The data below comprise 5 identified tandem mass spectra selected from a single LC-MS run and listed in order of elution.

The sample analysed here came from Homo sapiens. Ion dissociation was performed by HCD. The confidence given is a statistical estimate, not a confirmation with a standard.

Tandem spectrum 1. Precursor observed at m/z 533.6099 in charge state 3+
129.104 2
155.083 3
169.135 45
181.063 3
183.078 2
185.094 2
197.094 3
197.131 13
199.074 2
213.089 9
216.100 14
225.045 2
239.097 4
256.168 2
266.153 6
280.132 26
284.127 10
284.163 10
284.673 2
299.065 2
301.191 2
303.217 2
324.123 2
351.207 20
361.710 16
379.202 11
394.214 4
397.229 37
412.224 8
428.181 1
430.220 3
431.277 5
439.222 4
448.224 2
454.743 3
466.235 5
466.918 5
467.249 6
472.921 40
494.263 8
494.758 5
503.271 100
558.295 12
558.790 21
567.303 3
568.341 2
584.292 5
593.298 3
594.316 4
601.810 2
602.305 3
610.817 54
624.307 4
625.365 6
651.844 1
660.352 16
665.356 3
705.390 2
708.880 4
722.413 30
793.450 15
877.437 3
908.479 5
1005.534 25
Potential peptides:
1. (pyro)-QAPVSQPDAPGHQRK (99%)
Peak labels: 129.10 (y1-H2O), 155.08 (a2), 169.14 (internal PV-CO), 183.08 (b2), 185.09 (internal PD-CO), 197.13 (internal PV), 213.09 (internal PD), 216.10 (internal SQ), 266.15 (internal PVS-H2O), 280.13 (b3), 284.13 (internal PDA), 284.16 (internal PVS), 284.67 (y4++), 303.22 (y2), 351.21 (a4), 361.71 (y6++), 379.20 (b4), 397.23 (y7++), 412.22 (internal PVSQ), 428.18 (internal SQPD), 431.28 (y3), 448.22 (b5-H2O), 454.74 (y8++), 466.24 (b5), 472.92 (y13+++), 494.26 (y9-H2O++), 494.76 (y9-NH3++), 503.27 (y9++), 558.30 (y10-H2O++), 558.79 (y10-NH3++), 567.30 (y10++), 568.34 (y4), 601.81 (y11-H2O++), 602.31 (y11-NH3++), 610.82 (y11++), 624.31 (internal PVSQPD), 625.37 (y5), 651.84 (y12-NH3++), 660.35 (y12++), 705.39 (y6-NH3), 708.88 (y13++), 722.41 (y6), 793.45 (y7), 908.48 (y8), 1005.53 (y9)

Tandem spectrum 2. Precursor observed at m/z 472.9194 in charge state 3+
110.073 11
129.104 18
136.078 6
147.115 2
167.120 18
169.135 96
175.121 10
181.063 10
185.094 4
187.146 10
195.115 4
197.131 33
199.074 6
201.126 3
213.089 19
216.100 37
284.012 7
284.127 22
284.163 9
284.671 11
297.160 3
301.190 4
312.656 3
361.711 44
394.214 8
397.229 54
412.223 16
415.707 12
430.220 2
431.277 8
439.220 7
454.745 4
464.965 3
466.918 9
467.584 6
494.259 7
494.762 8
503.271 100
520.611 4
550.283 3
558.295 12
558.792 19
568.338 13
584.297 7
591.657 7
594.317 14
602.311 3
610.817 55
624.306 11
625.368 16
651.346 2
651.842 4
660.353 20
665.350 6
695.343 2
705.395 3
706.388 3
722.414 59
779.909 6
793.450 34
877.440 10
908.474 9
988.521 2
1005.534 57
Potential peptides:
1. PVSQPDAPGHQRK (99%)
Peak labels: 110.07 (immonium H), 129.10 (y1-H2O), 147.12 (y1), 169.14 (a2), 185.09 (internal PD-CO), 197.13 (b2), 213.09 (internal PD), 216.10 (internal SQ), 284.13 (internal PDA), 284.16 (b3), 284.67 (y4++), 361.71 (y6++), 394.21 (b4-H2O), 397.23 (y7++), 412.22 (b4), 431.28 (y3), 454.75 (y8++), 466.92 (prec-H2O+++), 494.76 (y9-NH3++), 503.27 (y9++), 558.30 (y10-H2O++), 558.79 (y10-NH3++), 568.34 (y4), 610.82 (y11++), 624.31 (b6), 651.35 (y12-H2O++), 651.84 (y12-NH3++), 660.35 (y12++), 695.34 (b7), 722.41 (y6), 793.45 (y7), 908.47 (y8), 1005.53 (y9)

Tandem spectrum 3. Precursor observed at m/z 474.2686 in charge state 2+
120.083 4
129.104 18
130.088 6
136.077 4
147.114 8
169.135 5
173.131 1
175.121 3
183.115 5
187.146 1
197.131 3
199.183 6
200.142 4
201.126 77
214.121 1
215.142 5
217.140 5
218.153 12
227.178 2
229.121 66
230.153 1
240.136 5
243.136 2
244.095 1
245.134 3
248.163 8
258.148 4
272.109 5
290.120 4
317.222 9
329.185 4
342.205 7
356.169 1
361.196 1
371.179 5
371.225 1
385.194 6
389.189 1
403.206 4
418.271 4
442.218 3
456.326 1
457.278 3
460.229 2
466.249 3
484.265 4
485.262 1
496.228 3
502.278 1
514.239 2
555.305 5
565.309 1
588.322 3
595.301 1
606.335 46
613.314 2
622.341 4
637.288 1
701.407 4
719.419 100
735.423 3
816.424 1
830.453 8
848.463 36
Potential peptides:
1. VELMGTVAK (99%)
Peak labels: 129.10 (y1-H2O), 130.09 (y1-NH3), 147.11 (y1), 200.14 (y2-H2O), 201.13 (a2), 215.14 (internal EL-CO), 217.14 (internal LM-CO), 218.15 (y2), 229.12 (b2), 240.14 (internal GTV-H2O), 243.14 (internal EL), 245.13 (internal LM), 258.15 (internal GTV), 272.11 (internal MGT-H2O), 290.12 (internal MGT), 317.22 (y3), 329.19 (internal GTVA), 342.21 (b3), 389.19 (internal MGTV), 403.21 (internal LMGT), 418.27 (y4), 457.28 (y5-H2O), 588.32 (y6-H2O), 606.34 (y6), 613.31 (b6-H2O), 701.41 (y7-H2O), 719.42 (y7), 830.45 (y8-H2O), 848.46 (y8)

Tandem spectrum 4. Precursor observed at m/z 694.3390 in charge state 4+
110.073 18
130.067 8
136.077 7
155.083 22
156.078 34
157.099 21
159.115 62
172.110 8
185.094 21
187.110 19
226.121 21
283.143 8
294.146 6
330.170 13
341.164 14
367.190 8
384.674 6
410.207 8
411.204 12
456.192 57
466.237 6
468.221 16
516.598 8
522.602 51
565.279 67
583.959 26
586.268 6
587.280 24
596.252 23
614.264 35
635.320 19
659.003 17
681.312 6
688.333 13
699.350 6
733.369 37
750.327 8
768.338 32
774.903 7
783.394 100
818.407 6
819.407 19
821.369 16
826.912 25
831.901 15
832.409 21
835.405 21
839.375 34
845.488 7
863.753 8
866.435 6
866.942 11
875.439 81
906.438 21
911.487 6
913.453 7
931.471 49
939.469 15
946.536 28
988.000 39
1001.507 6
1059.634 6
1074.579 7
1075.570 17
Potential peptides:
1. SVPGWDSAPGAPSPADITHPTPAPGPSAH (90%)
Peak labels: 110.07 (immonium H), 155.08 (internal PG), 156.08 (y1), 157.10 (internal PS-CO), 159.12 (a2), 185.09 (internal PS), 187.11 (b2), 226.12 (internal APG), 283.14 (y6++), 330.17 (internal DIT), 341.16 (internal PGW), 367.19 (y8++), 410.21 (internal PGAPS), 411.20 (y4), 456.19 (internal PGWD), 466.24 (y10++), 468.22 (y5), 522.60 (y16+++), 565.28 (y6), 583.96 (y18+++), 614.26 (internal PGWDSA), 635.32 (internal PADITH), 659.00 (y21+++), 699.35 (y14++), 733.37 (y8), 783.39 (y16++), 826.91 (y17++), 866.44 (y18-H2O++), 866.94 (y18-H2O++ M+1), 875.44 (y18++), 913.45 (y10-H2O), 931.47 (y10), 939.47 (y20++), 988.00 (y21++)

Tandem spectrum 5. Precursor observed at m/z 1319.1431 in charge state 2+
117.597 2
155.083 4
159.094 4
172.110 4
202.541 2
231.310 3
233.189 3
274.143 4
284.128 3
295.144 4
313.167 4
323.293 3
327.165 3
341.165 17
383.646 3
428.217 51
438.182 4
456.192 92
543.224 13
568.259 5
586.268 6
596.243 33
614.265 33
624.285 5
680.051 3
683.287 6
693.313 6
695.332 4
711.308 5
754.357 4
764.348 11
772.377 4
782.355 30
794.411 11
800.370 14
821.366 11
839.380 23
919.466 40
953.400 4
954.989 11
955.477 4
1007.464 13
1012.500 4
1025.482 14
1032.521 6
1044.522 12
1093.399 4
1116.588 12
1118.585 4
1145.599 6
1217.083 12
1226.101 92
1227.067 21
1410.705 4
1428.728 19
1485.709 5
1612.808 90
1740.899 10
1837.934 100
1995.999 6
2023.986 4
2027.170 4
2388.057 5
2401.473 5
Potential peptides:
1. SVPGWDSAPGAPSPADITHPTPAPGPSA (90%)
Peak labels: 155.08 (internal PG), 159.09 (immonium W), 274.14 (y3), 284.13 (internal PAD), 341.17 (internal PGW), 428.22 (y5), 456.19 (internal PGWD), 543.22 (internal PGWDS), 614.27 (internal PGWDSA), 624.29 (b6-H2O), 711.31 (b7-H2O), 782.36 (b8-H2O), 794.41 (y9), 800.37 (b8), 919.47 (y20++), 954.99 (y21++), 1007.46 (b11-H2O), 1012.50 (b21-H2O++), 1025.48 (b11), 1032.52 (y11), 1145.60 (y12), 1217.08 (y26-H2O++), 1226.10 (y26++), 1410.71 (y15-H2O), 1428.73 (y15), 1612.81 (y17), 1740.90 (y19), 1837.93 (y20), 1996.00 (y22), 2023.99 (b21-H2O)